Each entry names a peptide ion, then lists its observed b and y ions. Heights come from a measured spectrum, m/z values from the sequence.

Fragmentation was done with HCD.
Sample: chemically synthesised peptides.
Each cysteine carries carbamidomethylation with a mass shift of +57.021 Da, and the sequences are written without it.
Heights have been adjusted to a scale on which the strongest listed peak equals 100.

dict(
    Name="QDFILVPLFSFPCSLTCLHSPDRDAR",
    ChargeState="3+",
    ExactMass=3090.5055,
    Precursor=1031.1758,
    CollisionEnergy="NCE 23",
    peaks=[(244.093,4,"b2"),(246.156,3,"y2"),(391.161,8,"b3"),(504.245,7,"b4"),(617.329,11,"b5"),(716.398,11,"b6"),(892.912,2,"y15^2"),(953.455,1,"y8"),(966.446,1,"y16^2"),(1009.962,3,"y17^2"),(1083.496,2,"y18^2"),(1140.038,1,"y19^2"),(1188.565,100,"y20^2"),(1238.099,16,"y21^2"),(1294.641,15,"y22^2"),(1351.183,5,"y23^2"),(1424.717,3,"y24^2")]
)

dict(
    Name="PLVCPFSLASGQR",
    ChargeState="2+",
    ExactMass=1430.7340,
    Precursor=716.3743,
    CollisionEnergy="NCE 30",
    peaks=[(175.119,2,"y1"),(211.144,54,"b2"),(310.213,27,"b3"),(360.199,2,"y3"),(447.231,5,"y4"),(470.243,20,"b4"),(481.756,10,"y9^2"),(518.268,7,"y5"),(561.772,19,"y10^2"),(567.296,1,"b5"),(611.306,1,"y11^2"),(631.352,5,"y6"),(714.364,1,"b6"),(718.384,9,"y7"),(801.396,1,"b7"),(865.453,8,"y8"),(962.505,100,"y9"),(985.518,1,"b9"),(1122.536,53,"y10"),(1221.604,28,"y11"),(1334.688,5,"y12")]
)

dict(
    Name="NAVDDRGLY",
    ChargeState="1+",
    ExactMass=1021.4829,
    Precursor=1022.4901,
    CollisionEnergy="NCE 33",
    peaks=[(182.081,1,"y1"),(186.087,10,"b2"),(285.156,10,"b3"),(400.183,3,"b4"),(508.288,49,"y4"),(515.210,2,"b5"),(623.315,100,"y5"),(671.311,18,"b6"),(728.332,3,"b7"),(738.342,7,"y6"),(837.410,2,"y7"),(841.416,7,"b8"),(908.447,3,"y8")]
)

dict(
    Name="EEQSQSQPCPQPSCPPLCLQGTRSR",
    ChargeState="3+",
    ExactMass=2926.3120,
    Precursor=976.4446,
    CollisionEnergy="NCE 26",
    peaks=[(175.119,5,"y1"),(259.092,8,"b2"),(288.664,8,"y5^2"),(387.151,7,"b3"),(409.236,5,"y7^2"),(489.251,12,"y8^2"),(594.319,8,"y10^2"),(602.242,7,"b5"),(642.846,63,"y11^2"),(689.274,6,"b6"),(722.861,13,"y12^2"),(814.903,66,"y14^2"),(817.332,6,"b7"),(927.459,28,"y16^2"),(1056.001,100,"y18^2"),(1074.416,7,"b9"),(1120.030,6,"y19^2"),(1163.546,34,"y20^2"),(1271.091,8,"y22^2"),(1299.527,5,"b11")]
)

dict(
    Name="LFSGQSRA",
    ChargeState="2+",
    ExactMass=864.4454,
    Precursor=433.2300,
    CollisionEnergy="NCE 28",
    peaks=[(231.127,1,"y4^2"),(246.156,1,"y2"),(261.160,12,"b2"),(333.188,4,"y3"),(348.192,1,"b3"),(376.688,4,"y7^2"),(388.706,1,"b7^2"),(405.213,1,"b4"),(461.247,4,"y4"),(518.268,18,"y5"),(605.300,100,"y6"),(752.369,25,"y7")]
)

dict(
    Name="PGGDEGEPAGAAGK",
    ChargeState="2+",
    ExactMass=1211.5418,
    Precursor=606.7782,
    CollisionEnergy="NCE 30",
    peaks=[(147.113,28,"y1"),(155.081,30,"b2"),(204.134,33,"y2"),(212.103,30,"b3"),(275.171,29,"y3"),(327.130,80,"b4"),(403.230,17,"y5"),(456.173,18,"b5"),(571.320,100,"y7"),(642.237,30,"b7"),(757.384,54,"y9"),(886.427,41,"y10"),(938.385,19,"b11"),(1058.475,21,"y12"),(1115.496,46,"y13")]
)

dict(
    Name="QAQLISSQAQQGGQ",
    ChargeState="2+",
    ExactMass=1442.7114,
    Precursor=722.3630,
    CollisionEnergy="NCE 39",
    peaks=[(147.076,100,"y1"),(200.103,54,"b2"),(204.098,36,"y2"),(261.119,20,"y3"),(328.162,96,"b3"),(389.178,17,"y4"),(441.246,40,"b4"),(517.237,3,"y5"),(554.330,11,"b5"),(641.362,2,"b6"),(728.394,2,"b7"),(927.489,2,"b9")]
)

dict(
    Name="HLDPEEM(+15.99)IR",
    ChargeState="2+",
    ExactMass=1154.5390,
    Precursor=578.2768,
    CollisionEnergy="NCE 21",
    peaks=[(175.119,3,"y1"),(251.150,100,"b2"),(288.203,1,"y2"),(366.177,72,"b3"),(395.692,4,"y6^2"),(434.679,1,"b7^2"),(435.238,2,"y3"),(509.747,4,"y8^2"),(564.281,4,"y4"),(592.273,3,"b5"),(693.324,1,"y5"),(721.315,2,"b6"),(790.376,73,"y6"),(868.351,1,"b7"),(905.403,74,"y7"),(981.435,2,"b8"),(1018.487,15,"y8")]
)

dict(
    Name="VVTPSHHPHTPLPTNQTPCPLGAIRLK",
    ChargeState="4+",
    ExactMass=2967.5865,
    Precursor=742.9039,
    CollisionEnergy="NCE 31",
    peaks=[(147.113,13,"y1"),(199.144,59,"b2"),(300.192,19,"b3"),(416.298,3,"y3"),(434.292,24,"y8^2"),(496.757,3,"b9^2"),(514.308,4,"y9^2"),(539.283,3,"b15^3"),(555.975,3,"y15^3"),(562.834,58,"y10^2"),(581.969,4,"b16^3"),(600.419,4,"y5"),(613.358,10,"y11^2"),(615.652,4,"b17^3"),(652.349,21,"b12^2"),(657.441,38,"y6"),(701.346,4,"b19^3"),(751.399,17,"b14^2"),(758.394,14,"b7"),(770.525,8,"y7"),(808.421,26,"b15^2"),(833.459,24,"y15^2"),(867.577,99,"y8"),(872.450,24,"b16^2"),(890.475,21,"y24^3"),(922.974,18,"b17^2"),(924.157,23,"y25^3"),(938.527,19,"y17^2"),(1027.608,11,"y9"),(1124.661,100,"y10"),(1303.691,5,"b12")]
)

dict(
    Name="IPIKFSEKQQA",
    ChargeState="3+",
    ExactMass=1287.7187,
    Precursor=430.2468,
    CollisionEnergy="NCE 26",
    peaks=[(211.144,9,"b2"),(218.114,3,"y2"),(324.228,1,"b3"),(346.172,1,"y3"),(452.323,1,"b4"),(474.267,3,"y4"),(483.256,17,"y8^2"),(536.313,2,"b9^2"),(539.798,12,"y9^2"),(588.325,100,"y10^2"),(600.343,1,"b10^2"),(603.310,2,"y5"),(690.342,6,"y6"),(837.410,12,"y7"),(965.505,10,"y8"),(1078.589,1,"y9")]
)